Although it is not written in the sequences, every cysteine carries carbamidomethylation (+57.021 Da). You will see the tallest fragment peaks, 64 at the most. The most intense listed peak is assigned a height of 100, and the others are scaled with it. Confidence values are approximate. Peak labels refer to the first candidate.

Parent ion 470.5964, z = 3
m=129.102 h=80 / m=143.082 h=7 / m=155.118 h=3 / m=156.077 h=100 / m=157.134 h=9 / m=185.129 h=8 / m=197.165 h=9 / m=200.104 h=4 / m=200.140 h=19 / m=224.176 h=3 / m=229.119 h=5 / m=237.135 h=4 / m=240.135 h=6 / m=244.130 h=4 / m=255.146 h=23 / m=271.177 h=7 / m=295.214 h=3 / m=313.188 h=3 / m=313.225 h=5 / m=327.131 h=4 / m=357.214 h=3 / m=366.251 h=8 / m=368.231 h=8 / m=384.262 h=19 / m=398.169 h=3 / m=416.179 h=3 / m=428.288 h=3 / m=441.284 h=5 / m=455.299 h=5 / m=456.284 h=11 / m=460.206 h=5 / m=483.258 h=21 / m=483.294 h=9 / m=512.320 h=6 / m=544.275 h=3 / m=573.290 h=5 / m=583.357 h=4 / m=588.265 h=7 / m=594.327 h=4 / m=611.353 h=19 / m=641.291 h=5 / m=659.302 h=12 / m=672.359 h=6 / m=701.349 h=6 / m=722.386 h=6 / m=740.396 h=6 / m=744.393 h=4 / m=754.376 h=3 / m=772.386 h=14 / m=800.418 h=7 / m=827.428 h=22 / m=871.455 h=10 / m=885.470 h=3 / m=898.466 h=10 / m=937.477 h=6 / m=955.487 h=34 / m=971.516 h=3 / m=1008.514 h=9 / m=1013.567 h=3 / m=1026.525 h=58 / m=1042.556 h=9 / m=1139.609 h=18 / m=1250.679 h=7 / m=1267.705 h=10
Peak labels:
143.082: b2
156.077: y1
157.134: internal IA-CO
185.129: internal IA
200.104: internal AGA
200.140: internal AK
229.119: internal DI
237.135: y2-H2O
244.130: internal KD
255.146: y2
271.177: b3
313.188: internal IAGA
313.225: internal AKI
357.214: internal KDI
366.251: b4-H2O
368.231: y3
384.262: b4
455.299: b5
456.284: internal KDIV
460.206: internal SEKD
483.258: y4
512.320: b6
583.357: b7
594.327: y5-NH3
611.353: y5
722.386: y6-H2O
740.396: y6
827.428: y7
898.466: y8
937.477: y9-H2O
955.487: y9
1008.514: y10-H2O
1026.525: y10
1042.556: b11
1139.609: y11
1250.679: y12-NH3
1267.705: y12
Possible peptides:
1. AAKIAGASEKDIVH - 99%
Monoisotopic mass: 1408.7674 Da
Mass error: -0.0 ppm
Share of listed intensity explained: 69%
Organism: Caenorhabditis elegans
Cleavage: one end was not made by the enzyme
Order taken from the database: none

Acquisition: In terms of species, the sample is from Caenorhabditis elegans. The sample: strain: syp-4::ha(ie29); gfp::cosa-1(meIs8); genotype: HA-tagged SYP-4, GFP-tagged COSA-1; material: meiotic nuclei from germline; time: young adult (48 hours after L1); medium: peptone-enriched nematode growth medium with E. coli OP50; treatment: bait: anti-HA antibody (SYP-4::HA); extract: anti-HA immunoprecipitation, in-gel digestion. The peptides come from proteins digested with chymotrypsin.